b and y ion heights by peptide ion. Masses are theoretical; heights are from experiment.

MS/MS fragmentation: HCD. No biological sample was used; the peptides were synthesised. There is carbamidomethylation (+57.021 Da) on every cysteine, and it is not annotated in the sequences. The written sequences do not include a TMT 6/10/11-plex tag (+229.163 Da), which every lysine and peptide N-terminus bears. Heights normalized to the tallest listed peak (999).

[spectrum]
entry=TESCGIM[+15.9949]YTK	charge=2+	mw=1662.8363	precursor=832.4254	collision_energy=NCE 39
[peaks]
(331.218, 509) <b1>
(376.276, 999) <y1>
(460.260, 739) <b2>
(477.323, 599) <y2>
(547.292, 370) <b3>
(640.387, 539) <y3>
(707.323, 320) <b4>
(764.345, 759) <b5>
(787.422, 60) <y4>
(877.429, 699) <b6>
(957.528, 30) <y6>
(1024.464, 60) <b7>
(1204.590, 30) <y8>

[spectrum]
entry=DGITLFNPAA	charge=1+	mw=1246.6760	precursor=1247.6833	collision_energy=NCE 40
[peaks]
(161.092, 20) <y2>
(258.145, 90) <y3>
(345.197, 959) <b1>
(402.219, 869) <b2>
(515.303, 819) <b3>
(616.350, 999) <b4>
(729.434, 280) <b5>
(876.503, 60) <b6>
(990.546, 40) <b7>

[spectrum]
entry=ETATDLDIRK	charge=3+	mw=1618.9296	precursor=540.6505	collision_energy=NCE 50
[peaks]
(266.692, 98) <y2++>
(323.234, 999) <y3++>
(359.213, 753) <b1>
(376.276, 950) <y1>
(460.260, 590) <b2>
(531.298, 360) <b3>
(532.377, 16) <y2>
(631.369, 49) <y9++>
(632.345, 147) <b4>
(645.461, 115) <y3>
(747.372, 672) <b5>
(860.456, 33) <b6>
(873.572, 16) <y5>
(975.483, 131) <b7>

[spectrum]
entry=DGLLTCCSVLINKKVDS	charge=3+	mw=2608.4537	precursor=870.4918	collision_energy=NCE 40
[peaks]
(345.197, 819) <b1>
(402.219, 400) <b2>
(515.303, 999) <b3>
(517.834, 100) <y5++>
(574.856, 70) <y6++>
(628.387, 819) <b4>
(631.398, 120) <y7++>
(677.403, 190) <y4>
(687.940, 80) <y8++>
(729.434, 450) <b5>
(737.474, 60) <y9++>
(861.005, 70) <y11++>
(889.465, 150) <b6>
(967.036, 90) <b13++>
(991.544, 140) <y13++>
(1034.661, 60) <y5>
(1048.086, 50) <y14++>
(1049.496, 100) <b7>
(1136.528, 290) <b8>
(1148.704, 260) <y6>
(1235.596, 130) <b9>
(1261.788, 70) <y7>
(1348.680, 140) <b10>
(1374.872, 120) <y8>